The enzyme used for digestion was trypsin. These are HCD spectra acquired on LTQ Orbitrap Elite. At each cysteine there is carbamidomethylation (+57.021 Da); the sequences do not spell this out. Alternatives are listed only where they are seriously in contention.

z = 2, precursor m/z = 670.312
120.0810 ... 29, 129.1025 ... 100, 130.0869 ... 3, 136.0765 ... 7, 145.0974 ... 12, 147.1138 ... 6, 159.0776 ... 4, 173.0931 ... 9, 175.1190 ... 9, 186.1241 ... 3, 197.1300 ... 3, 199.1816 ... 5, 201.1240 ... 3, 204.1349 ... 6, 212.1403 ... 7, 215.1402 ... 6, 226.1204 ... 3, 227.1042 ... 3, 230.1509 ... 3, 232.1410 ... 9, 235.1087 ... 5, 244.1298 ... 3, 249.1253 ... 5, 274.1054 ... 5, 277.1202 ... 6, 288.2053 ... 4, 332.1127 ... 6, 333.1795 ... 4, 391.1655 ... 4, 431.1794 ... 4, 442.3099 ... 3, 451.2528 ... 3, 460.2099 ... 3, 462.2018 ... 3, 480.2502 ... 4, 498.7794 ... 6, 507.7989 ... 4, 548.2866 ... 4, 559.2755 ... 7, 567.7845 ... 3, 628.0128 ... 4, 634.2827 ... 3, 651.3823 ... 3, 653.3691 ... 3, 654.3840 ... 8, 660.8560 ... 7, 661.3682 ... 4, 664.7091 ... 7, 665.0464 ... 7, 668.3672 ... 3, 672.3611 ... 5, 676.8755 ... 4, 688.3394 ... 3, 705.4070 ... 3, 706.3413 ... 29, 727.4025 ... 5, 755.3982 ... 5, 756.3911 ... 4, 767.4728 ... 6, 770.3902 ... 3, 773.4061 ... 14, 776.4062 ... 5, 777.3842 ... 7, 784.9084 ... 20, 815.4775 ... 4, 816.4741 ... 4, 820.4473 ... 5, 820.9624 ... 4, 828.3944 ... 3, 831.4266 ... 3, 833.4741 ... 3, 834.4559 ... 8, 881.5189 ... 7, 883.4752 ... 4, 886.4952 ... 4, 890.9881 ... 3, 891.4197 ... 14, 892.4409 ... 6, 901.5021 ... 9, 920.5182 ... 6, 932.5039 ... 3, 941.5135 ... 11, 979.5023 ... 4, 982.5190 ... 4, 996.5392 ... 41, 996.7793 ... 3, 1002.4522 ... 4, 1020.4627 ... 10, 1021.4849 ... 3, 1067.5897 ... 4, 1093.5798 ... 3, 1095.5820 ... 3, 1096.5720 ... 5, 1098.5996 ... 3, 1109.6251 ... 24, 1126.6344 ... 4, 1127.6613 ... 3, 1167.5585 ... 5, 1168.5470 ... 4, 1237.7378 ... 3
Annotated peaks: 147.1138 = y1+ +K, 204.1349 = y2+ +G, 333.1795 = y3+ +E, 480.2502 = y4+ +F, 706.3413 = y6+ +PQ[Deamidated], 777.3842 = y7+ +A, 891.4197 = y8+ +N, 1020.4627 = y9+ +E, 173.0931 = b2+ +TA, 634.2827 = b6+, 129.1025 = y1-H2O+, 130.0869 = y1-NH3+, 186.1241 = y2-H2O+, 688.3394 = y6-H2O+, 1002.4522 = y9-H2O+, 145.0974 = a2+, 391.1655 = int(FEN), 462.2018 = int(AFEN), 120.0810 = Imm-F
Likeliest peptide: TAFENAPQ[Deamidated]FEGK
Confidence: 98%
Share of listed intensity explained: 36%; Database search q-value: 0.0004; Order taken from the database: T1-A2, P7-Q8